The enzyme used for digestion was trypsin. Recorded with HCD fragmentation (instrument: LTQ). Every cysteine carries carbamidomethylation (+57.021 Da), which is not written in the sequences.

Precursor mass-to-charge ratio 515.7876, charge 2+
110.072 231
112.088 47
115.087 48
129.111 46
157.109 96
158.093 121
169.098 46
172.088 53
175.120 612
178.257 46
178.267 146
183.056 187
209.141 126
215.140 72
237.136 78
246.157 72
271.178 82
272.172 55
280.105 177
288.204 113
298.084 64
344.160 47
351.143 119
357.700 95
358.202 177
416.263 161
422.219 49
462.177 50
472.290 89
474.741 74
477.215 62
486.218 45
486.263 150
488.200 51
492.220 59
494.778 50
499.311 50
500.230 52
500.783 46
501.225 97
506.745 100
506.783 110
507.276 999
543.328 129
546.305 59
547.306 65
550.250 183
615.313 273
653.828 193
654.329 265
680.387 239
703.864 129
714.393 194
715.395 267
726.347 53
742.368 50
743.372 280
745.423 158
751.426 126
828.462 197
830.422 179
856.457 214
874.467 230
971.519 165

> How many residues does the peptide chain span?
The peptide is 8 residues long.

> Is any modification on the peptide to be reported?
None to report.

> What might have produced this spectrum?
RESLEQLR
Confidence: high, 99%
Next best: none in contention

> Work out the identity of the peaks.
175.120 y1; 288.204 y2; 416.263 y3; 745.423 y6; 874.467 y7; 615.313 b5; 743.372 b6; 856.457 b7; 157.109 y1-H2O; 158.093 y1-NH3; 271.178 y2-NH3; 726.347 b6-NH3; 828.462 a7; 506.783 precursor-H2O++; 507.276 precursor-NH3++; 112.088 immonium R-NH3

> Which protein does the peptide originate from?
3-deoxy-manno-octulosonate cytidylyltransferase (kdsB, Q2KDX9), residues 206 to 213.

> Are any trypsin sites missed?
Yes: after R1 (1 in all).